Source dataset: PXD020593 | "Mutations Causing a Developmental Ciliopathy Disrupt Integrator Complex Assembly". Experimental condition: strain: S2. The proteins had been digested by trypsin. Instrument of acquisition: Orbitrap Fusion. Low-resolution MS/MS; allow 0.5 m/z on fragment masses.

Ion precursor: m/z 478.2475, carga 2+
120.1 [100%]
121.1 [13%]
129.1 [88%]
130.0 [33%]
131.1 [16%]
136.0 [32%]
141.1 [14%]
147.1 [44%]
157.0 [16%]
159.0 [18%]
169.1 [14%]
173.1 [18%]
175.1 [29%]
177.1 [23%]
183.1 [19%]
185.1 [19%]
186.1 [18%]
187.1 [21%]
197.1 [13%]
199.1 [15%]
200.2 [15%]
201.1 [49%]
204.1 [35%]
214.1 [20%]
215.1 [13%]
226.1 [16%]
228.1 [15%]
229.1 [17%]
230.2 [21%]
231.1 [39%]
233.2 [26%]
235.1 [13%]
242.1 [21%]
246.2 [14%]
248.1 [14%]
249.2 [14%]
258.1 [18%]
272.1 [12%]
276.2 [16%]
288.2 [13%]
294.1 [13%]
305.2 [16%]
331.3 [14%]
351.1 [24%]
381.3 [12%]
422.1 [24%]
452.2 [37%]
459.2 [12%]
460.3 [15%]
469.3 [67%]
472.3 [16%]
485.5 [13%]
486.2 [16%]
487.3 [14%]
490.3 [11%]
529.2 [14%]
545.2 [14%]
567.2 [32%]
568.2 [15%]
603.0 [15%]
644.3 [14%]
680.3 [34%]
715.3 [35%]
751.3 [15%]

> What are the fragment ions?
147.1 = y_1; 204.1 = y_2; 351.1 = y_3; 452.2 = y_4; 567.2 = y_5; 680.3 = y_6; 276.2 = b_2; 129.1 = y_1-18; 187.1 = y_2-17; 258.1 = b_2-18; 486.2 = b_4-18; 248.1 = a_2; 469.3 = parent-18^2; 120.1 = imm(F); 568.2 = y_5 iso1

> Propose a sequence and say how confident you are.
- QFLDTFGK	almost certain

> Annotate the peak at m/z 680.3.
m/z 680.3, ion y_6, the last 6 residues (LDTFGK), charge 1+.

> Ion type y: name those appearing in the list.
y1, y2, y3, y4, y5 and y6.

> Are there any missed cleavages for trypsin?
No missed cleavages.

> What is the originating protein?
Enhancer of mRNA-decapping protein 4 homolog (Ge-1, Q9VKK1, Drosophila melanogaster), residues 1063 to 1070.